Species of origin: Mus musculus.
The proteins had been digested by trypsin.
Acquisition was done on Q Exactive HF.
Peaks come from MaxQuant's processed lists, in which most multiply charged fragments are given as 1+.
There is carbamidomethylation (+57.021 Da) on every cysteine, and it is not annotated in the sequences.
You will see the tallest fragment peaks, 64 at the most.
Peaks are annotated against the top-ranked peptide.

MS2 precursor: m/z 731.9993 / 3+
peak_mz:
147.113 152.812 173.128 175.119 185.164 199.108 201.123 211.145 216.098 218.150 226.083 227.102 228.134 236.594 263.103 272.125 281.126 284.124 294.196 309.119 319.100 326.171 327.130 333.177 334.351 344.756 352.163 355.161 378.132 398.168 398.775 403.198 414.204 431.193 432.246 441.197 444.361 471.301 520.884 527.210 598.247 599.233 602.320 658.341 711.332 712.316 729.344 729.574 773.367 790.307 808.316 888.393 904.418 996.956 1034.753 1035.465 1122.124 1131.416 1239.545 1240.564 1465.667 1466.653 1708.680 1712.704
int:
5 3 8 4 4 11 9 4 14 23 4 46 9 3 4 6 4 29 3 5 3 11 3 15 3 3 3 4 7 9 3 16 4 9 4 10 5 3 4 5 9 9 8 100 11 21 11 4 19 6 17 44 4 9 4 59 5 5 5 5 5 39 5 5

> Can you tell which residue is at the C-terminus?
Lysine (K).

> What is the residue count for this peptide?
Residue count: 20.

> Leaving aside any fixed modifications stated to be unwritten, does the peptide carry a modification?
No modification to report.

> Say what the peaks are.
147.113 y1 +K, 218.150 y2 +A, 333.177 y3 +D, 432.246 y4 +V, 658.341 y6 +PE, 773.367 y7 +D, 888.393 y8 +D, 1035.465 y9 +F, 1239.545 y11 +GF, 729.344 b7, 201.123 y2-NH3, 226.083 b2-H2O, 327.130 b3-H2O, 398.168 b4-H2O, 527.210 b5-H2O, 598.247 b6-H2O, 599.233 b6-NH3, 711.332 b7-H2O, 712.316 b7-NH3, 216.098 a2, 199.108 internal-PE-CO, 211.145 internal-LP, 227.102 internal-PE, 263.103 internal-FD, 272.125 internal-AEA, 284.124 internal-PEG, 326.171 internal-PEV, 352.163 internal-GFF, 378.132 internal-FDD, 431.193 internal-PEGF, 441.197 internal-DPEV

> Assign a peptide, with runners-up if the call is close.
ENTAEALPEGFFDDPEVDAK
Probability correct: 0.99
Next best: none found

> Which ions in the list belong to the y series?
y1, y2, y3, y4, y6, y7, y8, y9 and y11.

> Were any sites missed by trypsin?
Missed cleavages: none.

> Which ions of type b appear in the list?
b7.